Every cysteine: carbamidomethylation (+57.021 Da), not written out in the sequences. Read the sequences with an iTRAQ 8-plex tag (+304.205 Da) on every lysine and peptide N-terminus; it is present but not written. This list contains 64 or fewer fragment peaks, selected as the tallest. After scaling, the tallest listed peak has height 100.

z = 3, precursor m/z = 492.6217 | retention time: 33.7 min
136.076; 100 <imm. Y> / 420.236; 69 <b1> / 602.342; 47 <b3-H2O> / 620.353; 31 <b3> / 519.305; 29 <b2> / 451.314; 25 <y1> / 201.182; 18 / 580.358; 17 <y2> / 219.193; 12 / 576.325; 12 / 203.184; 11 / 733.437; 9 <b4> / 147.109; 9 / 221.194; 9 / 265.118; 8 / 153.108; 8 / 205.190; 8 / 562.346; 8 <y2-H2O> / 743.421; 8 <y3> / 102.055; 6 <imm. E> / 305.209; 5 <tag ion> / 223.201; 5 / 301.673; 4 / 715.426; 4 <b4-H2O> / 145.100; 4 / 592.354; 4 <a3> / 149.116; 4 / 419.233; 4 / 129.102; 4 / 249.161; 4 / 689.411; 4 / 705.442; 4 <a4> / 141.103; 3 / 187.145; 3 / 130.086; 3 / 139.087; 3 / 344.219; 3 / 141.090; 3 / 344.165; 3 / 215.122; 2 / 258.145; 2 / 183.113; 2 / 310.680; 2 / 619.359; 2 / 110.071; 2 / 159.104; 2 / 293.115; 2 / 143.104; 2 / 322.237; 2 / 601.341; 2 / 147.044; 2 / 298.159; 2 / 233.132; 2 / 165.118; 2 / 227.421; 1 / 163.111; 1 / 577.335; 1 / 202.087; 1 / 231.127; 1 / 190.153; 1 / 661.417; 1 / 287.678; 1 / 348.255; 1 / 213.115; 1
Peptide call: DVTLYEK, firm
Mods: only the fixed ones; Elemental formula: C53[13C]14H110N14[15N]2O20; Monoisotopic mass: 1474.8493 Da; Intensity explained: 66%; Backbone bonds with an ion: 6 of 6; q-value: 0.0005; Order taken from the database: none

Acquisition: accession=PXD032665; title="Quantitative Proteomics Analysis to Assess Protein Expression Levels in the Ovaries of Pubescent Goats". Derived from Capra hircus. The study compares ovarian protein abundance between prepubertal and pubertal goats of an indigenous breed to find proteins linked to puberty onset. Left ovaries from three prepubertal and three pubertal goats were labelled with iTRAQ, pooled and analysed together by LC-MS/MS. Recorded for this sample: strain: Anhui white goat; material: ovary; itraq mix: prepubertal and pubertal ovaries. Digestion enzyme: trypsin. The measurements were made on Q Exactive HF.